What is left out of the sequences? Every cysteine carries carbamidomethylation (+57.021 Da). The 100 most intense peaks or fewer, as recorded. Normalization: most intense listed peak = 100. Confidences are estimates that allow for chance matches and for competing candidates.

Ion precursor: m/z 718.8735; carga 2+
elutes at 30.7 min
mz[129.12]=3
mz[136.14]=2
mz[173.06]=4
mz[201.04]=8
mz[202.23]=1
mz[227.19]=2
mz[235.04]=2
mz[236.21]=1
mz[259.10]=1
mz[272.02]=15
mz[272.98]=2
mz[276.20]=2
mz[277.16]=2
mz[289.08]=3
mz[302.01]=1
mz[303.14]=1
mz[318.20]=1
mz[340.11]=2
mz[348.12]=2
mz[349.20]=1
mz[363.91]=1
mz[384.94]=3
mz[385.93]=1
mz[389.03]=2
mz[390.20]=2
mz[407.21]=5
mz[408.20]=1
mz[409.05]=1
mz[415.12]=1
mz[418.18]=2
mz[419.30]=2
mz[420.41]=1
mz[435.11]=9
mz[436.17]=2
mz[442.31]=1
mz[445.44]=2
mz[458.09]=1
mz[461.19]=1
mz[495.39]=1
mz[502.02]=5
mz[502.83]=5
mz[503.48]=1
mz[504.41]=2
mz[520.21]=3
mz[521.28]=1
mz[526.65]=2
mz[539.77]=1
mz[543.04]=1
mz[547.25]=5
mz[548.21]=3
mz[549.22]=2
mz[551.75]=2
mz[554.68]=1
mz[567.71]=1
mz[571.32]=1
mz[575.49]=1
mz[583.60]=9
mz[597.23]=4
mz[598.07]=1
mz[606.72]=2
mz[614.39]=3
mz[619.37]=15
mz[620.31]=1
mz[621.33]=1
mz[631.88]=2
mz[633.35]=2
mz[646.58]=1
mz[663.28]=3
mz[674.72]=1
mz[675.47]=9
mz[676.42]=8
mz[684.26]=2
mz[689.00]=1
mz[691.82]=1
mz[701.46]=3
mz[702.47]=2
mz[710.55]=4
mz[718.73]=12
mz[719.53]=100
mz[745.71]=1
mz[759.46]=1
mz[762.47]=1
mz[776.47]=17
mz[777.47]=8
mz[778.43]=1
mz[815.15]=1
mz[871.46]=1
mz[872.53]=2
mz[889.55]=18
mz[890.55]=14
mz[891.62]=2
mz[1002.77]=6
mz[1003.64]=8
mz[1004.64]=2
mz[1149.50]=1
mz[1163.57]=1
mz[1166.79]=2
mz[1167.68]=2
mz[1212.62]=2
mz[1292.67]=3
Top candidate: AEAYILTKEEGGR
How sure: very high
PTMs: none
Mass error: +1.2 ppm
Share of listed intensity explained: 31%
Bond coverage: 9 of 12
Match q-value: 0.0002
Measured neutral mass: 1435.732 Da
Order not fixed by the main ion series: A1-E2, G11-R13
Ions assigned:
y3	289.08
y4	418.18
y5	547.25
y6	675.47
y7	776.47
y7(2+)	389.03
y8	889.55
y8(2+)	445.44
y9	1002.77
y10(2+)	583.60
b2	201.04
b3	272.02
b4	435.11
b7	762.47
y7-17	759.46
y8-18	871.46
a2	173.06
a4	407.21
a5	520.21
imm(Y)	136.14
b4 13C	436.17
y7 13C	777.47

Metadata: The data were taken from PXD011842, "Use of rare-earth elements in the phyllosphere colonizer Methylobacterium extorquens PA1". Sample source (organism): Methylorubrum extorquens PA1. The sample: strain: PA1; material: bacterial cells. Digested with trypsin. Instrument used: Orbitrap Fusion. Fragmentation used: HCD. Low-resolution MS/MS; allow 0.5 m/z on fragment masses.